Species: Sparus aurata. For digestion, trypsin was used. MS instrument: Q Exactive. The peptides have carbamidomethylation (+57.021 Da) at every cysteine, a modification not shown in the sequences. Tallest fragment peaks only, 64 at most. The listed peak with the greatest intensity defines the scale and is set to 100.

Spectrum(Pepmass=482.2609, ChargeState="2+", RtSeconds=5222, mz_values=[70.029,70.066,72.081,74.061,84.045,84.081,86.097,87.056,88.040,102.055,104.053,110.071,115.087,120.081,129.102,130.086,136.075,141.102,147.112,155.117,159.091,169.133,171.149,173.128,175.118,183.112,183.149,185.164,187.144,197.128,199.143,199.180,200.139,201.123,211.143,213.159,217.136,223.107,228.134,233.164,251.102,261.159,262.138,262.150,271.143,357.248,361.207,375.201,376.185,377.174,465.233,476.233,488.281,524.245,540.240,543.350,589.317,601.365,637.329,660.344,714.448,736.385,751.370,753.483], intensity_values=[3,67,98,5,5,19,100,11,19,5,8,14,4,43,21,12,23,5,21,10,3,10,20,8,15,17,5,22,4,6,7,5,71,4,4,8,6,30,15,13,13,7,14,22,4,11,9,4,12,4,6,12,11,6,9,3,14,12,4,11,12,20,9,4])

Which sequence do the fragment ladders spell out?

At charge 2+, a precursor m/z of 482.2609 gives a neutral mass of 962.507 Da.

y-ion ladder, read starting at the C-terminus, from H2O plus a proton (19.018):
y1 147.112: +128.094 = K
y2 262.138: +115.026 = D
y3 361.207: +99.069 = V
y4 476.233: +115.026 = D
y5 589.317: +113.084 = L/I
y6 736.385: +147.068 = F
Gap from the last y ion to MH+: 227.13 = a gap consistent with A + R, or L/I + N, or Q + V

b ladder (N-terminus first), start = proton (1.007):
b2 228.134: +227.127 = a gap consistent with A + R, or L/I + N, or Q + V
b3 375.201: +147.067 = F
b4 488.281: +113.080 = L/I

Combined: <gap 227.127>FLDVDK. These steps give only the mass of each gap. L stands for leucine or isoleucine, which have the same mass.

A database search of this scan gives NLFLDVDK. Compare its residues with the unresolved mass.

The gap of 227.127 is NL, calculated 227.127.
The whole peptide comes to 962.507 Da, against 962.507 measured.

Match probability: 99%
Peaks accounted for: 147.11 y1, 262.14 y2, 361.21 y3, 476.23 y4, 589.32 y5, 736.39 y6, 228.13 b2, 375.20 b3, 488.28 b4, 129.10 y1-H2O, 130.09 y1-NH3, 87.06 a1, 200.14 a2, 233.16 int LF-CO, 261.16 int LF, 376.19 int FLD, 72.08 imm(V), 84.08 imm(K-NH3), 86.10 imm(L/I), 88.04 imm(D), 120.08 imm(F)